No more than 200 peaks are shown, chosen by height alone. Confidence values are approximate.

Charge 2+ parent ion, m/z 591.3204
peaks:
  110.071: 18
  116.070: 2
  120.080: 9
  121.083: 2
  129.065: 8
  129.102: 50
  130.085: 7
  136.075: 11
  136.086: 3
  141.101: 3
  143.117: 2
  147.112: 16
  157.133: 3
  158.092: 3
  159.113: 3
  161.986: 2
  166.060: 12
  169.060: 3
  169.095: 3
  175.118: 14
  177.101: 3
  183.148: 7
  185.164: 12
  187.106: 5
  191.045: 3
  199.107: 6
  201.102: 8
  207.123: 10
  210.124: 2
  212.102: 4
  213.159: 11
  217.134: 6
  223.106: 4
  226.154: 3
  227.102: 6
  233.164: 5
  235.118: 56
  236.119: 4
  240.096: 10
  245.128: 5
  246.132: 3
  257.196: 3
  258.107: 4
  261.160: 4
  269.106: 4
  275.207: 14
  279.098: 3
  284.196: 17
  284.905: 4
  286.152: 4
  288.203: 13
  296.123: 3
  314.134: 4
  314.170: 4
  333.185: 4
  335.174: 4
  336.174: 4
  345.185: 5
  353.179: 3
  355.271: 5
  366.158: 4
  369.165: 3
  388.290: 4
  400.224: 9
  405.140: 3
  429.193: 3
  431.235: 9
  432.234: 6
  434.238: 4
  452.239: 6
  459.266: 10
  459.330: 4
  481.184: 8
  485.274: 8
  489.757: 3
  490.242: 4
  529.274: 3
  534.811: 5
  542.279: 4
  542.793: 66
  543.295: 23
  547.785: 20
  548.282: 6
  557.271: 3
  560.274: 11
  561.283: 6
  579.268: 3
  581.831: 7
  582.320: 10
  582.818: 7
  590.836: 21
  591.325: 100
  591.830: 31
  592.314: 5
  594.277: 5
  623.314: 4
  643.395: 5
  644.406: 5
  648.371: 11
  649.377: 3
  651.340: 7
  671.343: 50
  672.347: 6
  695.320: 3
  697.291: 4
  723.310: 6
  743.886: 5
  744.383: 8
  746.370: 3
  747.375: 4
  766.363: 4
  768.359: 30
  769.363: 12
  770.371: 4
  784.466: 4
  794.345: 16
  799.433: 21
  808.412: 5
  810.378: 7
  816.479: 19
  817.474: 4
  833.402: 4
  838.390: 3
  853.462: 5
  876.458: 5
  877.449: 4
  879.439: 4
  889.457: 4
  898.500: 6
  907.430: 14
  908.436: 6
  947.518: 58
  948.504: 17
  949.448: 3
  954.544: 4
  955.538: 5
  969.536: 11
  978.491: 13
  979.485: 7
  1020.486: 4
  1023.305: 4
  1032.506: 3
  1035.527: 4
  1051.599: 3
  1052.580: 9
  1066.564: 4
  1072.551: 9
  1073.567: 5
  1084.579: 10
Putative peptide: PHMDIEALKK
Confidence in the match: high
PTMs: none | Elemental formula: C52H88N14O15S | Calculated mass: 1180.6274 Da | Backbone bonds with an ion: 8 of 9 | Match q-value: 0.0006 | Source protein: Large ribosomal subunit protein uL1 (RPL10A, P62906) | Organism: Homo sapiens | Neutral mass: 1180.626 Da | Residues the ladder does not order: I5-E6
Ion assignments: 147.112 -> y1 | 275.207 -> y2 | 388.290 -> y3 | 459.330 -> y4 | 816.479 -> y7 | 947.518 -> y8 | 1084.579 -> y9 | 542.793 -> y9^2 | 235.118 -> b2 | 366.158 -> b3 | 481.184 -> b4 | 723.310 -> b6 | 794.345 -> b7 | 907.430 -> b8 | 1035.527 -> b9 | 129.102 -> y1-18 | 130.085 -> y1-17 | 257.196 -> y2-18 | 1066.564 -> y9-18 | 207.123 -> a2 | 695.320 -> a6 | 879.439 -> a8 | 314.170 -> int. IEA | 429.193 -> int. DIEA | 110.071 -> imm H | 236.119 -> b2 13C | 543.295 -> y9^2 13C | 908.436 -> b8 13C

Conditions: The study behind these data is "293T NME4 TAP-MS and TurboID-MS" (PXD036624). The biological material was derived from Homo sapiens. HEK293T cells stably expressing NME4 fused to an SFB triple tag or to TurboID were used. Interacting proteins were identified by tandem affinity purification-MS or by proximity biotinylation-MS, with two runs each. The sample: strain: HEK293T; material: cells; treatment: bait: NME4. Enzymatic digestion was performed using trypsin. The instrument in this experiment was Q Exactive HF; ions were fragmented by HCD.